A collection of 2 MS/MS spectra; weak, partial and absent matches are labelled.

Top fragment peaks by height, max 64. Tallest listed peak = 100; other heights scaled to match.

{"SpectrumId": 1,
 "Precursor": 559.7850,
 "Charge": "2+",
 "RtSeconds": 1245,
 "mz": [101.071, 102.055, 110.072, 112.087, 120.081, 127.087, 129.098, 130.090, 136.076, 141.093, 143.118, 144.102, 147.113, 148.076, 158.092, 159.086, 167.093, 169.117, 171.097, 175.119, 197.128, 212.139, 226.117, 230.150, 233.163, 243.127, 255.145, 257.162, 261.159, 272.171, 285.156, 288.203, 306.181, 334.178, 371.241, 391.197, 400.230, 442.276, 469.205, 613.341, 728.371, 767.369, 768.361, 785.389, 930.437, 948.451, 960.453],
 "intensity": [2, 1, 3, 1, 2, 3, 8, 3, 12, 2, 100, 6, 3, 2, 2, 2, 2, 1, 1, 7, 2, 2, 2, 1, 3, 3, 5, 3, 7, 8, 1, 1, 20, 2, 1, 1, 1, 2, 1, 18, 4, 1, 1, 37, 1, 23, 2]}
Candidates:
1) [Carbamidomethyl]-IYGDGNAVPR (80%)
Precursor neutral mass: 1117.555 Da
Marked peaks: R-NH3 immonium 112.087, Y immonium 136.076, a1 143.118, y1-NH3 158.092, y1 175.119, VP internal 197.128, y2-NH3 255.145, y2 272.171, NAV internal 285.156, a2 306.181, b2 334.178, y3 371.241, b3 391.197, y4 442.276, y6 613.341, y7 728.371, y8-NH3 768.361, y8 785.389, y9-H2O 930.437, y9 948.451

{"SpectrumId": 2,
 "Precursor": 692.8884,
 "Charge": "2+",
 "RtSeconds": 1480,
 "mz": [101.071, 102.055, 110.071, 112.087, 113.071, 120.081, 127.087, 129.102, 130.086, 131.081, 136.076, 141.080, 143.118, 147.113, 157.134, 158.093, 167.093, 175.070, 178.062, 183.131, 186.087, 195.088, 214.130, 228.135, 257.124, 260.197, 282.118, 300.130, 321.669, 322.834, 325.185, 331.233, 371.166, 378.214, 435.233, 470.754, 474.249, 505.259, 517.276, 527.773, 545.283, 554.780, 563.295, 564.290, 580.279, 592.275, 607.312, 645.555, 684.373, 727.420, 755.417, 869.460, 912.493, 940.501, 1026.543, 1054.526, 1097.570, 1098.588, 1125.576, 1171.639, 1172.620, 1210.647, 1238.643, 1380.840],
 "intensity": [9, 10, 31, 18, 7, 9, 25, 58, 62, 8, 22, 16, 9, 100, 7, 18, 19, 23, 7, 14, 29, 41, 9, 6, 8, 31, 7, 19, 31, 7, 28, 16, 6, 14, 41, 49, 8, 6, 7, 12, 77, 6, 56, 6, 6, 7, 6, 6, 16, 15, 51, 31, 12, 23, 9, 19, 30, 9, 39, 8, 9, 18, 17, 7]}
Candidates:
1) [Carbamidomethyl]-RPYAPINANAIK (65%)
Precursor neutral mass: 1383.762 Da
Marked peaks: R-NH3 immonium 112.087, y1-H2O 129.102, y1-NH3 130.086, Y immonium 136.076, y1 147.113, NA-CO internal 158.093, NA internal 186.087, b1 214.130, IN internal 228.135, ANA internal 257.124, y2 260.197, NAN internal 300.130, PIN internal 325.185, y3 331.233, NANA internal 371.166, b6++ 378.214, b7++ 435.233, b8++ 470.754, b3 474.249, b9++ 527.773, b4 545.283, b10-NH3++ 554.780, b10++ 563.295, parent-NH3++ 684.373, a6 727.420, b6 755.417, b7 869.460, b8 940.501, a9 1026.543, b9 1054.526, b10 1125.576, y11 1171.639, b11 1238.643

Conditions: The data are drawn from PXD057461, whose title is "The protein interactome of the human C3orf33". Organism: Homo sapiens. The study maps the protein interaction partners of the poorly characterised human protein C3orf33. U2OS cells stably expressing C3orf33 with an N-terminal or C-terminal 3xFlag tag were used for anti-Flag affinity purification followed by mass spectrometry. Digestion was done with trypsin. Instrument = Q Exactive.